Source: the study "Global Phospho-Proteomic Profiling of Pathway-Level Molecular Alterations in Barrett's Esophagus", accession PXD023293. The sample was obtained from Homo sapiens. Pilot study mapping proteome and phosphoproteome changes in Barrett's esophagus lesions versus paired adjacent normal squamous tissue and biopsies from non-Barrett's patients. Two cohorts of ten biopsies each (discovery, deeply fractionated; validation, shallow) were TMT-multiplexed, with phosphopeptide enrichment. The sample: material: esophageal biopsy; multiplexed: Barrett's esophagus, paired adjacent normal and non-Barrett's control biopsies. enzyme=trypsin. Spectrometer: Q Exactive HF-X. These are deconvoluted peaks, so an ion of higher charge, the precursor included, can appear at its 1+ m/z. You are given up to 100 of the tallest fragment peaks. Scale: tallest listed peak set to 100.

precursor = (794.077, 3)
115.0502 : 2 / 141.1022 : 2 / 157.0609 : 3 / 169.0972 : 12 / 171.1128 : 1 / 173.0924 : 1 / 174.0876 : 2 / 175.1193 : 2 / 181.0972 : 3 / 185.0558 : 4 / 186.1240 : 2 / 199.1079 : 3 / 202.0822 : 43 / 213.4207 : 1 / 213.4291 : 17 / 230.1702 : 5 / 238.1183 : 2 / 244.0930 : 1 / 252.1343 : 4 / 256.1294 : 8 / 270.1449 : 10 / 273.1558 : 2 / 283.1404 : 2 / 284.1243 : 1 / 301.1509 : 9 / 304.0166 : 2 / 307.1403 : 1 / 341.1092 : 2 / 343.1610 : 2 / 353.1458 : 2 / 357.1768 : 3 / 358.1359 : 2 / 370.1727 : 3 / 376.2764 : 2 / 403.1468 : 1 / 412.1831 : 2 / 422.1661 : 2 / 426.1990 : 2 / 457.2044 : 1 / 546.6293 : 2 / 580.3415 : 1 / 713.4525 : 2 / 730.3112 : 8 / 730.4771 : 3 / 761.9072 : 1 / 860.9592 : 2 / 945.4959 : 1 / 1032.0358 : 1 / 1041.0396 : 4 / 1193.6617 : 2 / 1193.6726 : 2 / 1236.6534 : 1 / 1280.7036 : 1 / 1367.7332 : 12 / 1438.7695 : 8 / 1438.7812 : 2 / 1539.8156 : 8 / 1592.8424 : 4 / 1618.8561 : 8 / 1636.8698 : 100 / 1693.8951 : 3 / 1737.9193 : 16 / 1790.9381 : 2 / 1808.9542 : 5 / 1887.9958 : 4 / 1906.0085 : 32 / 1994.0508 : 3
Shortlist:
1) SNVSSPATPTASSSSSTTPTRK(tmt) - 99%
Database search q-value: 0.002
Protein's organism: Homo sapiens
Residues the ladder does not order: S1-N2, S14-T18, P19-R21
Marked peaks: 141.1022 [int PA-28]; 169.0972 [int PA]; 171.1128 [int TP-28]; 173.0924 [int AT]; 174.0876 [a2]; 181.0972 [int TP-18]; 185.0558 [b2-17]; 199.1079 [int TP]; 202.0822 [b2]; 230.1702 [whole tag]; 238.1183 [int SPA-18]; 252.1343 [int PAT-18]; 256.1294 [int SPA]; 270.1449 [int PAT]; 273.1558 [a3]; 283.1404 [b3-18]; 284.1243 [b3-17]; 301.1509 [b3]; 343.1610 [int SSPA]; 357.1768 [int SPAT]; 370.1727 [b4-18]; 376.2764 [y1]; 457.2044 [b5-18]; 713.4525 [y4-17]; 730.4771 [y4]; 1032.0358 [y19-17(2+)]; 1193.6726 [y9]; 1280.7036 [y10]; 1367.7332 [y11]; 1438.7695 [y12]; 1539.8156 [y13]; 1618.8561 [y14-18]; 1636.8698 [y14]; 1737.9193 [y15]; 1790.9381 [y16-18]; 1808.9542 [y16]; 1887.9958 [y17-18]; 1906.0085 [y17]